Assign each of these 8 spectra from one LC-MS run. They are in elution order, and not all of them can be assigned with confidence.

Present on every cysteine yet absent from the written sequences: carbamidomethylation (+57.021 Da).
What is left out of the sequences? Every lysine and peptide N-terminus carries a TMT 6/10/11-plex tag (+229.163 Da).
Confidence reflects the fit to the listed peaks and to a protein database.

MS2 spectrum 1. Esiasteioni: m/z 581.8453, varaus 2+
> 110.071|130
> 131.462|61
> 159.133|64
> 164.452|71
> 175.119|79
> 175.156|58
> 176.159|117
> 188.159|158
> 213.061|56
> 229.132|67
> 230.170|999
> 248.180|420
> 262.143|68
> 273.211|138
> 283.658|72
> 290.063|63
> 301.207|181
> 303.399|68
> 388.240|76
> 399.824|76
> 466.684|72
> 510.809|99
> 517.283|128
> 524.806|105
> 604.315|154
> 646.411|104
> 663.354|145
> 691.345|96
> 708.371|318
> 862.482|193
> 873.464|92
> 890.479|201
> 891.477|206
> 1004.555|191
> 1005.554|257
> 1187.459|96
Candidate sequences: no peptide assigned

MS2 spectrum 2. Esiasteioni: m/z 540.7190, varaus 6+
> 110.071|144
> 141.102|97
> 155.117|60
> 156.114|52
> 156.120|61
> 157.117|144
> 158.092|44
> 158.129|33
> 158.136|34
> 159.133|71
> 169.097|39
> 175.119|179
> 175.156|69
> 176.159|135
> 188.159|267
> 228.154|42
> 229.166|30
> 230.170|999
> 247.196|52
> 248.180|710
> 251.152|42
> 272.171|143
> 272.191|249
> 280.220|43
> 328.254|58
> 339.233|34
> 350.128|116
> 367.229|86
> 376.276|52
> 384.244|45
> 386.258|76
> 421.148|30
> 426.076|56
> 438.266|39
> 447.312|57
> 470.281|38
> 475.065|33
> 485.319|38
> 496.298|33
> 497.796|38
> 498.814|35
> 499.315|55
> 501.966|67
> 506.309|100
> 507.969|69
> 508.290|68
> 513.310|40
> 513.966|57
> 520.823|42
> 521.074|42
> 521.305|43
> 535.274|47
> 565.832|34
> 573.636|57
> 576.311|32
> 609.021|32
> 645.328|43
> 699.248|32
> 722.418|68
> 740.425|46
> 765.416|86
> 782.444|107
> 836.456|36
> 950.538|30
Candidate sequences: unassigned

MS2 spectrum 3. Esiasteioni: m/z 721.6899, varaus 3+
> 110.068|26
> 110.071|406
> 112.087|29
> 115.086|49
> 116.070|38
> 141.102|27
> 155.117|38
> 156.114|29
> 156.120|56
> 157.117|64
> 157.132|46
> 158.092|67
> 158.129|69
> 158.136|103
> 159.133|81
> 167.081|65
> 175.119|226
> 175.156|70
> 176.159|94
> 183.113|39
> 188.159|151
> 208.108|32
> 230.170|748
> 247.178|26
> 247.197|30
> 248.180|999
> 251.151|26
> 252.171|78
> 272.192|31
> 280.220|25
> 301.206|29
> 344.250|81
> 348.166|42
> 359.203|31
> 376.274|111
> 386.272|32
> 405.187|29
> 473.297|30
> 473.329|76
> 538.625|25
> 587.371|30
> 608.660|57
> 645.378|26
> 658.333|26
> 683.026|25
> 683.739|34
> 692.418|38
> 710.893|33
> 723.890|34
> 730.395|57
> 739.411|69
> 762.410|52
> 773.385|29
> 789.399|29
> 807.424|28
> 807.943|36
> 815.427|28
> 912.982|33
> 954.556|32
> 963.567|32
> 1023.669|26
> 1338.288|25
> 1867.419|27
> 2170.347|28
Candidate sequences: not identified

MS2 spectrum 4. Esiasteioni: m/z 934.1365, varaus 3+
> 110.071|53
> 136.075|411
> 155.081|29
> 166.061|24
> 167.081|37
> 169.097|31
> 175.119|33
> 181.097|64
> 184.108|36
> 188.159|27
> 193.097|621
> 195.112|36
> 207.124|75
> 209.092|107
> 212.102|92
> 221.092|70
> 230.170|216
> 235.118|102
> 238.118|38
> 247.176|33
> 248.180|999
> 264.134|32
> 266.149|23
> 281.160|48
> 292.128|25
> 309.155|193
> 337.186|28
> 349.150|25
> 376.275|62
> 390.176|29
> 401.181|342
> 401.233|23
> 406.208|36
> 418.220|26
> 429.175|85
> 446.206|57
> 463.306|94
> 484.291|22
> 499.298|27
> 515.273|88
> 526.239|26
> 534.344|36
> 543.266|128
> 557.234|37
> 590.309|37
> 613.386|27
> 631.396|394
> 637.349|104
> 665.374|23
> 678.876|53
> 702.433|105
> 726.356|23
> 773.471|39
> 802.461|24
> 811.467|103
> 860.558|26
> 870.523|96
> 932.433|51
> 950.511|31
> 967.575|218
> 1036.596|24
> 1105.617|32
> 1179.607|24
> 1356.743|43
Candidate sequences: no reliable match

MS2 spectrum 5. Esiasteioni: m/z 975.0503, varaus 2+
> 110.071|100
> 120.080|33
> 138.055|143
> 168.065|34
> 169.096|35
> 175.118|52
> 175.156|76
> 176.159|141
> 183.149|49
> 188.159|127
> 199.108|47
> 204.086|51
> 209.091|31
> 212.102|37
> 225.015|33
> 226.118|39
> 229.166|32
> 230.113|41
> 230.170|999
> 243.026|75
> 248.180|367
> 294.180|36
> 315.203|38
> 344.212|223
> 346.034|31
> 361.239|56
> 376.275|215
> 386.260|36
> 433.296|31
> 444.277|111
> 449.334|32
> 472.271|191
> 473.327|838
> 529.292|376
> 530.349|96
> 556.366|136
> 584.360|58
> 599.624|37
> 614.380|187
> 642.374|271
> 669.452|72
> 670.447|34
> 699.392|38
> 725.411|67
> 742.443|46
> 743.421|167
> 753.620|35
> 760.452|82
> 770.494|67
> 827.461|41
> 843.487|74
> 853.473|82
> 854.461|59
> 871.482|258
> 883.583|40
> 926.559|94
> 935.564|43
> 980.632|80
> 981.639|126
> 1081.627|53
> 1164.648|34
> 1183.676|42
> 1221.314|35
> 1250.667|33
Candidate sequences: no peptide assigned

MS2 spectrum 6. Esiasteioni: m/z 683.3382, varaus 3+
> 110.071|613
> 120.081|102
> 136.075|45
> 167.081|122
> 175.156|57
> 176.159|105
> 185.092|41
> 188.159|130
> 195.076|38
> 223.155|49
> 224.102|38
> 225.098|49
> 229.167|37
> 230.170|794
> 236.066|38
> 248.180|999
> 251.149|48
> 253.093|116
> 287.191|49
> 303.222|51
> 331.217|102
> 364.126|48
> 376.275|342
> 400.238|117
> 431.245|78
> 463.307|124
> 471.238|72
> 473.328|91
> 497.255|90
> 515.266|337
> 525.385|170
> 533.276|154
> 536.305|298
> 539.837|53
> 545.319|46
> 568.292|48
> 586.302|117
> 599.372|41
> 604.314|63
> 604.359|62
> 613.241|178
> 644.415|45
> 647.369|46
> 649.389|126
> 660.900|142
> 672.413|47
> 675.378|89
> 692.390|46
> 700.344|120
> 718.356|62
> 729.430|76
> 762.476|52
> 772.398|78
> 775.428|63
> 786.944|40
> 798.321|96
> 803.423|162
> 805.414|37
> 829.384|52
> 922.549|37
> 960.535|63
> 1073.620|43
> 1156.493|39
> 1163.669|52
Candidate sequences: not identified

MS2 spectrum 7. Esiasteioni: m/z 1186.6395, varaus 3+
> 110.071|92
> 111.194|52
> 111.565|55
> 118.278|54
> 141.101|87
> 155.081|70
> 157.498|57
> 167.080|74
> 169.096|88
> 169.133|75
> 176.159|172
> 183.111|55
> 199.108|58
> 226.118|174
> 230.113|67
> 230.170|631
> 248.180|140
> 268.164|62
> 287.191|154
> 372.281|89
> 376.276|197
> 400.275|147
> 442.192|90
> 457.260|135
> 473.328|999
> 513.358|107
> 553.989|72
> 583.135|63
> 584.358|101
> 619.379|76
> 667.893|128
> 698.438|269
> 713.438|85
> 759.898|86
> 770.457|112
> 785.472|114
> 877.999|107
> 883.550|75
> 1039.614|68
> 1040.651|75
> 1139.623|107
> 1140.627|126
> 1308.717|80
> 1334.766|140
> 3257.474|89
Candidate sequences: none found

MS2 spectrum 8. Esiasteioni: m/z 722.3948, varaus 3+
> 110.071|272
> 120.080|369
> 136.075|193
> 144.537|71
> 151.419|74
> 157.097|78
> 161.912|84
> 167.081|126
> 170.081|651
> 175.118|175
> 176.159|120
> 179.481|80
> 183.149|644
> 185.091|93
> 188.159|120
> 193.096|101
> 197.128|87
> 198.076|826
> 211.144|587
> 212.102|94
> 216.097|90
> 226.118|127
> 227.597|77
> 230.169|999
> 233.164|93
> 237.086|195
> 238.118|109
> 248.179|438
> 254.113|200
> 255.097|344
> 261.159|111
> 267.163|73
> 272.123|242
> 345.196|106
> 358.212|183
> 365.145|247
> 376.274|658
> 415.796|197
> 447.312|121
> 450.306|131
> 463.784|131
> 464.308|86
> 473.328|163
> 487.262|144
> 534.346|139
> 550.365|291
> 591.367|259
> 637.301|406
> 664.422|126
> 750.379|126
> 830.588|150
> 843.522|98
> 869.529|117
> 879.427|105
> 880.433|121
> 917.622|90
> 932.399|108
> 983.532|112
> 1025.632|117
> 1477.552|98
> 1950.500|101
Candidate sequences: not identified

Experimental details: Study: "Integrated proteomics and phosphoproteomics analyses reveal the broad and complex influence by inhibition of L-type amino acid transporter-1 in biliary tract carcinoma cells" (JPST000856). The sample was sourced from Homo sapiens. The sample: strain: KKU-213; material: biliary tract cancer cells; extract: IMAC phosphopeptide enrichment. Protease for the digest: trypsin. Data were collected on Q Exactive.